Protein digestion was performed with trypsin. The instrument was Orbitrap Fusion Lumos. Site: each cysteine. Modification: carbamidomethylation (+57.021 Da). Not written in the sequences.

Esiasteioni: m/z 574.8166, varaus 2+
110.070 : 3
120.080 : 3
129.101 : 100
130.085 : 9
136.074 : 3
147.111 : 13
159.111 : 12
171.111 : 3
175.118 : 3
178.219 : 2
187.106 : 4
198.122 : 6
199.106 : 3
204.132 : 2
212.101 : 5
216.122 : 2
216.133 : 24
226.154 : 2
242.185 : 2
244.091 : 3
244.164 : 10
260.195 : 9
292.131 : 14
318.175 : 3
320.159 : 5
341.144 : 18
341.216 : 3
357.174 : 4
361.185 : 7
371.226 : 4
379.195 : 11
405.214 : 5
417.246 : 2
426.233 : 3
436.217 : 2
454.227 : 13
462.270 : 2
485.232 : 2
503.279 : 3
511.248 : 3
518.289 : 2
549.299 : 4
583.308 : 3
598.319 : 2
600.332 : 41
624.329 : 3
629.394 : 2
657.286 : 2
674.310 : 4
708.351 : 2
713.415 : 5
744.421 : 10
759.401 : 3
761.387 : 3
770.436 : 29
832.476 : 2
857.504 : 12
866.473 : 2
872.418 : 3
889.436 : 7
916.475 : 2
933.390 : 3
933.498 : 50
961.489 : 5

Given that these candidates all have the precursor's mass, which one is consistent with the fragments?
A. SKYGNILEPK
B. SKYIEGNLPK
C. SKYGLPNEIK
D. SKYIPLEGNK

Candidate C, SKYGLPNEIK.

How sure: 99%
Assignments: y1-18 = 129.101, y8 = 933.498, y5 = 600.332, y7 = 770.436, b2 = 216.133, internal PNE = 341.144, internal LPNE = 454.227, y1 = 147.111, b3 = 379.195, y2 = 260.195, y1-17 = 130.085, b3-18 = 361.185, b8 = 889.436, b2-18 = 198.122, y6 = 713.415, internal PN = 212.101, y3-18 = 371.226, b5 = 549.299, internal NEI = 357.174, internal GL = 171.111, Imm-Y = 136.074, y5-17 = 583.308, b2-17 = 199.106, internal NE = 244.091, y4 = 503.279, y8-17 = 916.475, b4 = 436.217, y2-18 = 242.185, internal KYGL = 462.270